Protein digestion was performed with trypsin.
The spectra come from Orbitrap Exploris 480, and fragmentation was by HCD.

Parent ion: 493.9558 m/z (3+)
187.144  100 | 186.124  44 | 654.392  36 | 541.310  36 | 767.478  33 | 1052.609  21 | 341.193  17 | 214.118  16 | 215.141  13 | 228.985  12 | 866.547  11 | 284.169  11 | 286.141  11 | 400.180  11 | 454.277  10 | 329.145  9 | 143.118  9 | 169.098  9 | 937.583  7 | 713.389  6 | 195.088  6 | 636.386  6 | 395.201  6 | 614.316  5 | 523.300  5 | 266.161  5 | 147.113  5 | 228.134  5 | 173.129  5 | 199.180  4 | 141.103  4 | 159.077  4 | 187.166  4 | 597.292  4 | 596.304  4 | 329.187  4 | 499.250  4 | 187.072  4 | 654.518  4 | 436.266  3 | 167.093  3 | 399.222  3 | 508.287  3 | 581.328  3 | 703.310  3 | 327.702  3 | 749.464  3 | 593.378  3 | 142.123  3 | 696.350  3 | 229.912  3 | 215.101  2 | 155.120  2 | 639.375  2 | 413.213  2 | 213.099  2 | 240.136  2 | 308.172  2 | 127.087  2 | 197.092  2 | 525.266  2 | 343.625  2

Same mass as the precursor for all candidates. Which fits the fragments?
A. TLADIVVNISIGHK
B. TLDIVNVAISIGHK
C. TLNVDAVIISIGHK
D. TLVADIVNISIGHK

The answer is C, TLNVDAVIISIGHK.

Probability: 99%
What each peak is: {"a2": 187.144, "internal-NV-CO": 186.124, "y6": 654.392, "y5": 541.310, "y7": 767.478, "y10": 1052.609, "y3": 341.193, "internal-NV": 214.118, "b2": 215.141, "y8": 866.547, "y2": 284.169, "internal-VDA": 286.141, "y4": 454.277, "internal-NVD": 329.145, "y9": 937.583, "b7": 713.389, "internal-GH": 195.088, "y6-H2O": 636.386, "internal-SIGH": 395.201, "b6": 614.316, "y5-H2O": 523.300, "y2-H2O": 266.161, "y1": 147.113, "internal-LN": 228.134, "internal-DA-CO": 159.077, "b6-NH3": 597.292, "b6-H2O": 596.304, "b3": 329.187, "internal-DA": 187.072, "y4-H2O": 436.266, "internal-GH-CO": 167.093, "internal-DAVI": 399.222, "y6(2+)": 327.702, "y7-H2O": 749.464, "b7-NH3": 696.350, "internal-VD": 215.101, "internal-IGH": 308.172, "b5-H2O": 525.266}